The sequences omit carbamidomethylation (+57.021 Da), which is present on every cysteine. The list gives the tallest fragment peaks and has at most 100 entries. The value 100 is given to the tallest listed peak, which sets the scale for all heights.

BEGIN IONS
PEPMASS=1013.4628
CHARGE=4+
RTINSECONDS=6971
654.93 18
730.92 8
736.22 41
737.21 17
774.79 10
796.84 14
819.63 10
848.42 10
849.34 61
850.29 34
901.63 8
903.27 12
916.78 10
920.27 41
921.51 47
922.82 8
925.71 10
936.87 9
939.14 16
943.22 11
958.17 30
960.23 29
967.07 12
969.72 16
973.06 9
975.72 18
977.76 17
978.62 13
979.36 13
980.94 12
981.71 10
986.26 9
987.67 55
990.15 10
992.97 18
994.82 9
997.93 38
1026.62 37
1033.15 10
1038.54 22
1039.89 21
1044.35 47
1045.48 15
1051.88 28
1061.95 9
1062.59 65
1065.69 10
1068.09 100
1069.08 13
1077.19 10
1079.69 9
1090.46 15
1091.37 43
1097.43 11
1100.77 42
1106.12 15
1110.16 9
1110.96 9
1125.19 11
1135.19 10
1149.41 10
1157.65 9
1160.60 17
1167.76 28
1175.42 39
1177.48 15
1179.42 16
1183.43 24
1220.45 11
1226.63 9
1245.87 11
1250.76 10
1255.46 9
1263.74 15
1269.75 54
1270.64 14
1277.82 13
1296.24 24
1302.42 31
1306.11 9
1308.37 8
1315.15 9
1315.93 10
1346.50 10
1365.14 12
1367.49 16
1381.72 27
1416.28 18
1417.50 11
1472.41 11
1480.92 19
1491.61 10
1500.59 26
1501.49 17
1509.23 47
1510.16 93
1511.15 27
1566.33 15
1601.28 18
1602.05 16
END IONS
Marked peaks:
| m/z | ion |
|---|---|
| 921.51 | y8 |
| 1091.37 | y10 |
| 1026.62 | y20++ |
| 1068.09 | y30+++ |
| 849.34 | b8 |
| 1175.42 | b11 |
| 1044.35 | b19++ |
| 1509.23 | b29++ |
| 1601.28 | b31++ |
Rank 1: GILGYTEDQVVSCDFNSNSHSSTFDAGAGIALNDN(deam)FVK 0.30 or GILGYTEDQVVSCDFNSNSHSSTFDAGAGIALN(deam)DNFVK 0.30
Positional isomers that this scan does not fully resolve.
Precursor neutral mass: 4049.822 Da

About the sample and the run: The digest was prepared with trypsin. The fragments were produced by CID. Fragment m/z values are accurate only to about 0.5.